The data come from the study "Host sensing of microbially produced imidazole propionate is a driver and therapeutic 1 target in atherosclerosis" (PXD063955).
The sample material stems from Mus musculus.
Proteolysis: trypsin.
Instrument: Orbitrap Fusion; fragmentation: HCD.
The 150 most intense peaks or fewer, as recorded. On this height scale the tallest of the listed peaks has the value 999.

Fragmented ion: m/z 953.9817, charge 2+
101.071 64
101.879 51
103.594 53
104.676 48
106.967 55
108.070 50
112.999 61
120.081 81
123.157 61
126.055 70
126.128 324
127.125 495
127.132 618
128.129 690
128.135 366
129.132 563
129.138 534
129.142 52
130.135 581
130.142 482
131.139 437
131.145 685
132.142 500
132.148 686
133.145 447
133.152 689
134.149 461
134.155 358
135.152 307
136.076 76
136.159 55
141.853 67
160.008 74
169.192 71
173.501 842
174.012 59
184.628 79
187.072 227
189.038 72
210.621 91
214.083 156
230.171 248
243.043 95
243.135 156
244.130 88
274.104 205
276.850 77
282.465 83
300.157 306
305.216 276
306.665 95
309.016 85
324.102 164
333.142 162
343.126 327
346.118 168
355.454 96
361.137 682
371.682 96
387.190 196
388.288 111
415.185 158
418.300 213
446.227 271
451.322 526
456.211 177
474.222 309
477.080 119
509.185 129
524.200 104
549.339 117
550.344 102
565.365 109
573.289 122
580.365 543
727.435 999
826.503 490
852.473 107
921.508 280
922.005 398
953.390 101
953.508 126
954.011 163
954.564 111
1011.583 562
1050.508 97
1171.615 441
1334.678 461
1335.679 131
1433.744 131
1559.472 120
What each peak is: Q immonium = 101.071 | F immonium = 120.081 | tag reporter = 126.128 | tag reporter = 127.125 | tag reporter = 127.132 | tag reporter = 128.129 | tag reporter = 128.135 | tag reporter = 129.132 | tag reporter = 129.138 | tag reporter = 129.142 | tag reporter = 130.135 | tag reporter = 130.142 | tag reporter = 131.139 | tag reporter = 131.145 | tag reporter = 132.142 | tag reporter = 132.148 | tag reporter = 133.145 | tag reporter = 133.152 | tag reporter = 134.149 | tag reporter = 134.155 | tag reporter = 135.152 | Y immonium = 136.076 | int. GE = 187.072 | b3-H2O = 214.083 | int. EI = 243.135 | int. SGE = 274.104 | int. GEI = 300.157 | cleaved tag = 305.216 | int. YC(cam) = 324.102 | a4 = 333.142 | b4-H2O = 343.126 | int. C(cam)GQ = 346.118 | b4 = 361.137 | int. SGEI = 387.190 | a5 = 446.227 | y1 = 451.322 | b5-H2O = 456.211 | b5 = 474.222 | int. YC(cam)GQ = 509.185 | b6 = 573.289 | y2 = 580.365 | y3 = 727.435 | y4 = 826.503 | y6 = 1011.583 | y7 = 1171.615 | y8 = 1334.678 | y8 M+1 = 1335.679 | y9 = 1433.744
Call: SSGEIVYC(cam)GQVFEK(tmtpro)
Chance of being right: 0.99
Mods: carbamidomethylation on C8 and a TMTpro tag on K14
Precursor mass error: +1.1 ppm
Share of listed intensity explained: 77%
Bonds covered: 9 of 13
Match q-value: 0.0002
From protein: Large ribosomal subunit protein eL20 (Rpl18a, P62717)
Position in protein: 57-70